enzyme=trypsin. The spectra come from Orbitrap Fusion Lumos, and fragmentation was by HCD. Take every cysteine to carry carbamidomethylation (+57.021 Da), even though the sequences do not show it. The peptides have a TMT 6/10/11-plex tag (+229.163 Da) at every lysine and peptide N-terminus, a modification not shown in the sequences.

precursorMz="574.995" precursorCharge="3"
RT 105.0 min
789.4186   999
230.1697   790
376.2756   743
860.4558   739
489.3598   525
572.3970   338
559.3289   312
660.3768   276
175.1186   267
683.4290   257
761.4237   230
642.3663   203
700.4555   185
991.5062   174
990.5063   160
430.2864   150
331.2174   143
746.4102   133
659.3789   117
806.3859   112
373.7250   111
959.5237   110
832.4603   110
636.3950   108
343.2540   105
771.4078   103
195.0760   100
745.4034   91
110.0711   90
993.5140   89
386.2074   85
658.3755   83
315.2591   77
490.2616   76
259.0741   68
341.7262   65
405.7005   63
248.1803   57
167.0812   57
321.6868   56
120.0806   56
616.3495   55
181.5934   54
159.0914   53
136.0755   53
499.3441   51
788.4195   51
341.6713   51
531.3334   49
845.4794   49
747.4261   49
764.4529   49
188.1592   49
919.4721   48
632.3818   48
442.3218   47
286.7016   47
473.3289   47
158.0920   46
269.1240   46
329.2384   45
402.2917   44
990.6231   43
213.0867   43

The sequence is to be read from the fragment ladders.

Since the precursor at m/z 574.995 has charge 3+, its neutral mass is 1721.963 Da.

y series, reading in from the C-terminus, initial value water plus a proton (19.018):
y1 376.2756: +357.2578 = K(+229.16)
y2 489.3598: +113.0842 = L/I
y3 636.3950: +147.0352 = M(+15.99)
y4 764.4529: +128.0579 = Q
Delta (MH+ - last y): 958.52 = an open gap

b series from the N-terminal end, starting value H+ (1.007):
b1 331.2174: +330.2101 = T with the terminal +229.16
b2 430.2864: +99.0690 = V
b3 559.3289: +129.0425 = E
b4 660.3768: +101.0479 = T
b5 789.4186: +129.0418 = E
b6 860.4558: +71.0372 = A
b7 959.5237: +99.0679 = V

The matched sequence, TVETEAVQM(+15.99)LK, has a theoretical mass of 1721.964 Da. These steps cannot tell L from I.

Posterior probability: 0.99
What each peak is: 789.4186 = b5, 230.1697 = whole tag, 376.2756 = y1, 860.4558 = b6, 489.3598 = y2, 572.3970 = y3-CH4SO, 559.3289 = b3, 660.3768 = b4, 761.4237 = a5, 642.3663 = b4-H2O, 700.4555 = y4-CH4SO, 430.2864 = b2, 331.2174 = b1, 959.5237 = b7, 832.4603 = a6, 636.3950 = y3, 771.4078 = b5-H2O, 531.3334 = a3, 747.4261 = y4-NH3, 764.4529 = y4, 632.3818 = a4, 402.2917 = a2